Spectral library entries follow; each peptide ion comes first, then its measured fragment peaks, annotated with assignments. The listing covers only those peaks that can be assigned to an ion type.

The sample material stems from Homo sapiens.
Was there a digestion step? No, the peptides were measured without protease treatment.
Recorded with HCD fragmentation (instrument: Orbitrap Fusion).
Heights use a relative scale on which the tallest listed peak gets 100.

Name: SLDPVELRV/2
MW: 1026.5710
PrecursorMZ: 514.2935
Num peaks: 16
86.096 78 imm(L/I)
169.134 9 internal PV-CO
173.129 86 a2
197.129 8 internal PV
201.124 37 b2
229.119 5 internal LD
243.134 6 internal EL
316.151 29 b3
326.171 5 internal LDP
356.722 30 y6++
387.272 16 y3
414.236 20 y7++
516.315 21 y4
615.383 15 y5
712.436 100 y6
827.463 55 y7
ID confidence: probable, 95%

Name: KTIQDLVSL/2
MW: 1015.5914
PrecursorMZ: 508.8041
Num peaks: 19
84.044 6 imm(Q-NH3)
84.081 35 imm(K-NH3)
86.096 100 imm(L/I)
101.071 5 imm(Q)
132.102 42 y1
185.165 8 internal LV-CO
187.144 20 internal TI-CO
201.123 16 y2-H2O
213.160 6 internal LV
215.139 8 internal TI
219.134 66 y2
229.119 5 internal DL
357.177 8 internal IQD
443.257 10 b8++
499.798 5 parent-H2O++
586.321 12 b5
699.402 19 b6
798.472 67 b7
885.502 18 b8
ID confidence: probable, 95%